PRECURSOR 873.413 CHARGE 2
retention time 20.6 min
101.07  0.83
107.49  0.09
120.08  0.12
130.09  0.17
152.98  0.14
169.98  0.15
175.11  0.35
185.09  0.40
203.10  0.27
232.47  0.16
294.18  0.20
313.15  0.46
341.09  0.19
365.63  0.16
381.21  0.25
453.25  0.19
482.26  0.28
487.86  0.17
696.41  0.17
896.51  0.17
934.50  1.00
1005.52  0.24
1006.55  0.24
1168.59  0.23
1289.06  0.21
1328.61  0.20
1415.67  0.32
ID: TTQSC[+57.0215]YAPQNLTSFK
How sure: very high
PTMs: carbamidomethylation on C5; Chemical formula: C75H116N20O26S; Monoisotopic mass: 1744.8090 Da; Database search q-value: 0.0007; Order not shown by the fragments: P8-L11, F14-K15
Peak identities:
101.07  Imm-Q
120.08  Imm-F
130.09  y1-NH3
175.11  a2
185.09  b2-H2O
203.10  b2
294.18  y2
313.15  b3-H2O
381.21  y3
482.26  y4
934.50  y8
1005.52  y9
1168.59  y10
1328.61  y11
1415.67  y12

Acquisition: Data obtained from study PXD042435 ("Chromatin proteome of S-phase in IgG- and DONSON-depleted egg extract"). Organism(s): Xenopus laevis. Sample details: material: egg extract replicating chromatin; fraction: band 09. Peptides were generated by digestion with trypsin. Source instrument: Orbitrap Fusion Lumos.